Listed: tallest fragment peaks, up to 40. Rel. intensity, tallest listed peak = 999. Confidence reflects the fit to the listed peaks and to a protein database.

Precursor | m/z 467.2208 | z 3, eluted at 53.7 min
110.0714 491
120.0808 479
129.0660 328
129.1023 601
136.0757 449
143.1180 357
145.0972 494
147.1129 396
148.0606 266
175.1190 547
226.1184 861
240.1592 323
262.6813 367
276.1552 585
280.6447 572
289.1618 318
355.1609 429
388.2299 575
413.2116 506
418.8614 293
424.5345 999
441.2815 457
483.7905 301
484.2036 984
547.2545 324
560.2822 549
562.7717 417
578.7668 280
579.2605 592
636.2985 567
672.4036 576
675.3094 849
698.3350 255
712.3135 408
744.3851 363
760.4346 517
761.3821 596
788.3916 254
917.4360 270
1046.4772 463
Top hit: GAPQEEIDFHKE, 99%
Mods: none | Theoretical neutral mass: 1398.6416 Da | Error: -0.7 ppm | Explained intensity: 56% | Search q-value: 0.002 | Species: Saccharomyces cerevisiae | Measured neutral mass: 1398.641 Da
Peaks accounted for: 424.5345 is y10+++ | 484.2036 is internal-PQEE | 226.1184 is b3 | 675.3094 is y5 | 579.2605 is y9-NH3++ | 276.1552 is y2 | 280.6447 is y4++ | 636.2985 is y10++ | 560.2822 is y4 | 413.2116 is y3 | 110.0714 is imm. H | 120.0808 is imm. F | 1046.4772 is y8 | 355.1609 is internal-PQE | 712.3135 is internal-PQEEID | 129.0660 is b2 | 578.7668 is y9-H2O++ | 917.4360 is y7 | 148.0606 is y1 | 788.3916 is y6

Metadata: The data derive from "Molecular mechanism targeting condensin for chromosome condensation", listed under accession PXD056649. This one is from Saccharomyces cerevisiae. Experimental condition: material: recombinant full-length Sgo1 with condensin holo-complex; treatment: BS3 crosslinking; extract: gel band, GluC then trypsin digest. Proteins were cut into peptides with trypsin. Instrument = Orbitrap Fusion Lumos.